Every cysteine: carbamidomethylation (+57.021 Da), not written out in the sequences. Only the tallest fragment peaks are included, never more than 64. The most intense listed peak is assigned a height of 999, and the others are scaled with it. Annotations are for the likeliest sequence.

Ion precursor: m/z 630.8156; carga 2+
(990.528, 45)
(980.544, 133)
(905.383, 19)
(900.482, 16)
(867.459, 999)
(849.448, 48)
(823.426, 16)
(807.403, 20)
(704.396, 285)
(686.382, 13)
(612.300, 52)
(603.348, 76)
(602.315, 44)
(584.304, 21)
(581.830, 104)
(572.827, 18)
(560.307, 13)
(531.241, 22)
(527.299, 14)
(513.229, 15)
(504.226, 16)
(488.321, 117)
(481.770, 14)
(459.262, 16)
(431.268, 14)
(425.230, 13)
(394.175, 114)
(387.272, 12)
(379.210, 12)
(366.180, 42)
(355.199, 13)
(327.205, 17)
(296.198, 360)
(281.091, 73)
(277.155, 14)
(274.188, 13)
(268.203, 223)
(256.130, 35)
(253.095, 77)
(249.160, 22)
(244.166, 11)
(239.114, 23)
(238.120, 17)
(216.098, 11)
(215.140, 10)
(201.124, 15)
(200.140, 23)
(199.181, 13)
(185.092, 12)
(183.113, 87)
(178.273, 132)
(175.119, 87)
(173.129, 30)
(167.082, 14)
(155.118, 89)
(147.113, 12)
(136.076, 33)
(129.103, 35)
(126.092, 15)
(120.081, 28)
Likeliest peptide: unidentified

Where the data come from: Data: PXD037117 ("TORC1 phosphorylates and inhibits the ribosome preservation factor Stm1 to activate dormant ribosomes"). The study's record names Saccharomyces cerevisiae and Homo sapiens. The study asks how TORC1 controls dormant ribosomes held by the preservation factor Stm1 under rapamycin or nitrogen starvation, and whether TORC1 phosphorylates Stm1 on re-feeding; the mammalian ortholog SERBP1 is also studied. Recorded for this sample: extract: phosphopeptides (Fe(III)-IMAC enrichment). Instrument = Orbitrap Fusion Lumos.